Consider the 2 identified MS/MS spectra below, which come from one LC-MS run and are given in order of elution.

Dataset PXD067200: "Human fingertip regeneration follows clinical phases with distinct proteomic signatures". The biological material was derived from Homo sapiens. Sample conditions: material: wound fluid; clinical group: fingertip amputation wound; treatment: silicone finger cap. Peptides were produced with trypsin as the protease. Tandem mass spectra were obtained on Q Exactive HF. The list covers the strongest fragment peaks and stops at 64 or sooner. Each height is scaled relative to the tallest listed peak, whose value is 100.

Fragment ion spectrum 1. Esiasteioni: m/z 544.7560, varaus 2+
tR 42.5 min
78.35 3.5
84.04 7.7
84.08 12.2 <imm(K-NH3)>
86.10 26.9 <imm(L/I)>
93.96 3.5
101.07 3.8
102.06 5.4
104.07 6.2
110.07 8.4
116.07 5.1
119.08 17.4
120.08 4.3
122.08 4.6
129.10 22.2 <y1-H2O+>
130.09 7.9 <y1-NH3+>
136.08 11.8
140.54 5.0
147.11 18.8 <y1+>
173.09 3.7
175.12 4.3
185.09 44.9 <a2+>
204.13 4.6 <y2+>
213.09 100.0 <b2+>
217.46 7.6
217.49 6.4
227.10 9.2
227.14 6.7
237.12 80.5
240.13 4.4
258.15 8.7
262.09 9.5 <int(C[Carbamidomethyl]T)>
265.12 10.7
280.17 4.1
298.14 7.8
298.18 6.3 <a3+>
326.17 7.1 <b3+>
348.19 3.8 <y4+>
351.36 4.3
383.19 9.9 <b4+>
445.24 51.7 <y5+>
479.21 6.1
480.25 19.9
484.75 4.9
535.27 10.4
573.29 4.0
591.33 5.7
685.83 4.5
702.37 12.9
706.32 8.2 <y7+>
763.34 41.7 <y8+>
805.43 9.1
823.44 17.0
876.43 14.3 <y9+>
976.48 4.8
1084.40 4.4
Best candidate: [Delta:H(2)C(2)]-ADIGC[Carbamidomethyl]TPGSGK
ID confidence: 0.85
Precursor error: +0.6 ppm; Explained intensity: 53%; Bond coverage: 7 of 10; Precursor neutral mass: 1087.497 Da; Order not fixed by the main ion series: A1-D2, C5-T6, G8-S9

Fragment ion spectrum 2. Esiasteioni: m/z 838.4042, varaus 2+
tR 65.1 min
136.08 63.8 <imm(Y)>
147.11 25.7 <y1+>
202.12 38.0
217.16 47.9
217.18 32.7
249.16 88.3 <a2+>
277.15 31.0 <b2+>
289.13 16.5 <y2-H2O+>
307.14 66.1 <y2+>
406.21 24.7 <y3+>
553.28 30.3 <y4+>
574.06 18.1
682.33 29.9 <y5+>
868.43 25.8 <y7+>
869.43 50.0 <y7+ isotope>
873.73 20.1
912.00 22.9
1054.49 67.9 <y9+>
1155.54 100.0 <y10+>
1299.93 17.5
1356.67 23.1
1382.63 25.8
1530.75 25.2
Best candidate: LYSRTGESVEFVC[Carbamidomethyl]K selected as M+1
ID confidence: 0.90
Explained intensity: 70%; Bond coverage: 9 of 13; Precursor neutral mass: 1674.794 Da (M+1 peak); Order not fixed by the main ion series: L1-Y2, S3-R4, G6-E7, S8-V9